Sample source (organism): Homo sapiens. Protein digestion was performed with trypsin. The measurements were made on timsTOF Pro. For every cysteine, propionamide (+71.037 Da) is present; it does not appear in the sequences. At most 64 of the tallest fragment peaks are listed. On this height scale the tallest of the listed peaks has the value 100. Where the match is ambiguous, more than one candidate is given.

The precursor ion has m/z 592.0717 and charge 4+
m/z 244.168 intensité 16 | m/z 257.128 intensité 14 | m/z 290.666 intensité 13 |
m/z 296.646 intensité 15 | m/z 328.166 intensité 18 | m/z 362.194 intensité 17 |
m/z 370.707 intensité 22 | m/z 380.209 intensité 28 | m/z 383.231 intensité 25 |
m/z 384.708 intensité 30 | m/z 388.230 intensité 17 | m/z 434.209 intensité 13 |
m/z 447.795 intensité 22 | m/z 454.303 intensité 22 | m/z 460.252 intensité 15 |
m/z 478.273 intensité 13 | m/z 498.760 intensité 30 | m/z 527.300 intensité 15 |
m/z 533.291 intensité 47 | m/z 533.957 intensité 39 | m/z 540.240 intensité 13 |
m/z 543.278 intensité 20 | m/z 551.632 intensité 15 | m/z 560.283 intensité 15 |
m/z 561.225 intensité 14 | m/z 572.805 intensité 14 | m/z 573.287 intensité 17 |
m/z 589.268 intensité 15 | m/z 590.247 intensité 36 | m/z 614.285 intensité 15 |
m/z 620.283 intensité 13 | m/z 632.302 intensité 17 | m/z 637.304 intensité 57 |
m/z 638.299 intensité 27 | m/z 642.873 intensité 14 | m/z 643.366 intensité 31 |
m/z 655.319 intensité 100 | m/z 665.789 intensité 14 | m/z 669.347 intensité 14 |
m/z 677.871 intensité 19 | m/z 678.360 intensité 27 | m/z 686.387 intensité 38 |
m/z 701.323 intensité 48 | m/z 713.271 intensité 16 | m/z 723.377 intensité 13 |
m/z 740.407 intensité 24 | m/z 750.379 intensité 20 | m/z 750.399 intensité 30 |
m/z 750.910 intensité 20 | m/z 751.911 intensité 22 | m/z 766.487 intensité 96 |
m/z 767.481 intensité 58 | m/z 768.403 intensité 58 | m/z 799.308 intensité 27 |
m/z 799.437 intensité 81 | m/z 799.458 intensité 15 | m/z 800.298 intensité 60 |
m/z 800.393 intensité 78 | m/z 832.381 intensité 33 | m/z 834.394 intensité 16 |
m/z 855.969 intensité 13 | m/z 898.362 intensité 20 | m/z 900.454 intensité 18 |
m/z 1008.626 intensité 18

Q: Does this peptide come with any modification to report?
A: No, none.

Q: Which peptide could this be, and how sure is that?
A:
#1 KGGHSSTLPESFENKPSKPIPK - 0.99

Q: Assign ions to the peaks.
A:
655.319 → b7
766.487 → y7
799.437 → y14++
800.393 → b15++
768.403 → b8
637.304 → b7-H2O
533.291 → y14+++
686.387 → y12++
590.247 → int PESFE
384.708 → b8++
750.399 → b8-H2O
380.209 → b4
638.299 → b7-NH3
740.407 → a8
454.303 → y4
447.795 → y8++
750.910 → y13++
677.871 → y12-NH3++
328.166 → b7++
1008.626 → y9
362.194 → b4-H2O
244.168 → y2
642.873 → y11++
855.969 → y15++

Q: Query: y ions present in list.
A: y2, y4, y7, y8, y9, y11, y12, y13, y14 and y15.

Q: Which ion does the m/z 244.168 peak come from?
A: At m/z 244.168 the ion is y2, which denotes the last 2 residues (PK), charge 1+.